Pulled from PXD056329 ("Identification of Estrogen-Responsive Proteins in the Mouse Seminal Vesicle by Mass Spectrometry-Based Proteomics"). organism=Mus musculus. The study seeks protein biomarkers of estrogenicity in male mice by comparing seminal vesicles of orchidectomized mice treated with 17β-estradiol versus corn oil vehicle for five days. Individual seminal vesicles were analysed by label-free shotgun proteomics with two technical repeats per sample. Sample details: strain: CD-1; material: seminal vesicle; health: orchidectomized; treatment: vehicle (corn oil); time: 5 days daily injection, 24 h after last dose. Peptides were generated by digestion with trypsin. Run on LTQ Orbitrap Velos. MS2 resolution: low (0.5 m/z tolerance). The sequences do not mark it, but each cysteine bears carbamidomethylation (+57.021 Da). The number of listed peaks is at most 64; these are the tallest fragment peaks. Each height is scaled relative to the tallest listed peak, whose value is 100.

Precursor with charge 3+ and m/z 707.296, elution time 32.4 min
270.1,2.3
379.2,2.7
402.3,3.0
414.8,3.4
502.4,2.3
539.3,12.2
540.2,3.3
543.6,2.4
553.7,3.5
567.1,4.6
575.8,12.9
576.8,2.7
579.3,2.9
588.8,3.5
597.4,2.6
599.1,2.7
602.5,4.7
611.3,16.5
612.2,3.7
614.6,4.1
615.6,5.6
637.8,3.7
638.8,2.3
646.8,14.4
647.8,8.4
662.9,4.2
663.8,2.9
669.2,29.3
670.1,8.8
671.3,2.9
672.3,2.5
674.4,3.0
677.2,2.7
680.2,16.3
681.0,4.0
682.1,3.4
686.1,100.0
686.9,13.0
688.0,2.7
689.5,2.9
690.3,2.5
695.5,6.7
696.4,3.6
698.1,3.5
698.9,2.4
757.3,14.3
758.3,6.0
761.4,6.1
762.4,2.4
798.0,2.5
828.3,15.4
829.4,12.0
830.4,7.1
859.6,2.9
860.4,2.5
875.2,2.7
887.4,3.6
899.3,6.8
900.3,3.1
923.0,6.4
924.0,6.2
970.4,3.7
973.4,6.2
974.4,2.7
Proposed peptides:
  DCADHFEQM(ox)AAASMHQVR, firm, 99%
Modifications: oxidation on M9; Elemental formula: C85H130N28O30S3; Calculated mass: 2118.8670 Da; Backbone bonds with an ion: 9 of 17; Protein match: Sulfhydryl oxidase 1 (Qsox1, Q8BND5); Location: 454-471; Precursor neutral mass: 2118.866 Da; Stretches of unproven order: C2-A3, D4-H5, F6-E7, Q8-M9, S13-M14, H15-R18
Peak annotations:
- y4, 539.3
- y4+i, 540.2
- b9^2, 575.8
- b5, 599.1
- b10^2, 611.3
- b11^2, 646.8
- y17^3, 669.2
- y6, 757.3
- y6+i, 758.3
- y7, 828.3
- b7, 875.2
- y15^2, 887.4
- y8, 899.3
- y8+i, 900.3
- y9, 970.4